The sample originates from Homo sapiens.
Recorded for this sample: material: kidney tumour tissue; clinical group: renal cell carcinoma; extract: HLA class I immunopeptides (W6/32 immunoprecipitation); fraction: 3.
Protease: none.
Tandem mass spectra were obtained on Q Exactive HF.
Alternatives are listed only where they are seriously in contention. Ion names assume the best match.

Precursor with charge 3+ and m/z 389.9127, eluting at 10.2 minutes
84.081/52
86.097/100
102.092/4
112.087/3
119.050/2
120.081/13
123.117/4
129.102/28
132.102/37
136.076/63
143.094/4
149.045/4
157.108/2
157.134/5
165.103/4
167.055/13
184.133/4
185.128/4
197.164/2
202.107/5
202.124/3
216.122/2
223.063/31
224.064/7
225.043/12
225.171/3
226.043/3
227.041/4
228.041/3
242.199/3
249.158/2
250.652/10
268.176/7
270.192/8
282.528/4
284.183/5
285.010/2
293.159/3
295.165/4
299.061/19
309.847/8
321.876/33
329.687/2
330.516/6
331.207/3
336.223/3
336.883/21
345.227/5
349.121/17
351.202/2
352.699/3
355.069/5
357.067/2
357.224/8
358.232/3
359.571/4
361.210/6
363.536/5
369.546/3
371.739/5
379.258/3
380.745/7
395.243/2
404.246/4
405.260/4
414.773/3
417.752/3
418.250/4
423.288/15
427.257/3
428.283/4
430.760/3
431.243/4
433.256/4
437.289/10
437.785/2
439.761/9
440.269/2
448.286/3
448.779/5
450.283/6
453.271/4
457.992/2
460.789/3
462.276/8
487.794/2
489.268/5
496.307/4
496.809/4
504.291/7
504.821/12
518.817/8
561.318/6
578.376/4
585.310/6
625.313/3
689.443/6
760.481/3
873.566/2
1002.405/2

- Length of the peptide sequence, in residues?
  It has 9 residues.

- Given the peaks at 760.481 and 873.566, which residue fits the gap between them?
  It works out to 113.085, which fits leucine or isoleucine (L/I) (residue mass 113.084).

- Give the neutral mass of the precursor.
  M = (m/z − 1.00728) × 3 = 1166.716 Da.

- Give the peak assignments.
    132.102 y1 +L
  295.165 y2 +Y
  270.192 b2 +RL
  433.256 b3 +Y
  689.443 b5 +KK
  345.227 b5++
  760.481 b6 +A
  380.745 b6++
  873.566 b7 +L
  437.289 b7++
  518.817 b8++ +Y
  336.223 b5-H2O++
  371.739 b6-H2O++
  428.283 b7-H2O++
  242.199 a2
  405.260 a3
  84.081 imm(K-NH3)
  86.097 imm(L/I)
  112.087 imm(R-NH3)
  136.076 imm(Y)
  437.785 b7++ 13C

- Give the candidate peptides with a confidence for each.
  RLYKKALYL
Assignment confidence: very strong

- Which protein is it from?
  Ceruloplasmin (CP, P00450), residues 65 to 73.